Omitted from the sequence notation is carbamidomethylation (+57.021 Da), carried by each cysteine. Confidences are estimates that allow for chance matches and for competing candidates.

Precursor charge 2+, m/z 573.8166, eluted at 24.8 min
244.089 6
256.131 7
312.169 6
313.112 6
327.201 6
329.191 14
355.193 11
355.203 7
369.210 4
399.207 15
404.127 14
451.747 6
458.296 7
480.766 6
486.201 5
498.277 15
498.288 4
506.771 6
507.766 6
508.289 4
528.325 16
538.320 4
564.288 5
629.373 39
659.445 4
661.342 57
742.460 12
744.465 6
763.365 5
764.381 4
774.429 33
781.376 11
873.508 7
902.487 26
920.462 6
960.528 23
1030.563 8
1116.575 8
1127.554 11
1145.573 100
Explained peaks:
* 256.131 = b3-H2O
* 355.193 = b4-H2O
* 399.207 = y3
* 480.766 = y8(2+)
* 498.277 = y4
* 661.342 = y5
* 774.429 = y6
* 873.508 = y7
* 960.528 = y8
Best candidate: SVSVIYVSHR (almost certain, 99%)
PTMs: none
Molecular formula: C51H83N15O15
Precursor mass error: -0.6 ppm
Backbone bonds with an ion: 6 of 9
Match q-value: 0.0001
Protein: Inositol transport ATP-binding protein IatA (iatA, A0A0H3C4W6)
Position in protein: 190-199
Order not fixed by the main ion series: S1-V2, S8-R10

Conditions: This one is from Caulobacter vibrioides NA1000. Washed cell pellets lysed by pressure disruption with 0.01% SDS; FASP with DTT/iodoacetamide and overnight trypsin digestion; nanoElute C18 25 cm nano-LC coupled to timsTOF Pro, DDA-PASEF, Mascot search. Enzymatic digestion was performed using trypsin. Instrument of acquisition: timsTOF Pro.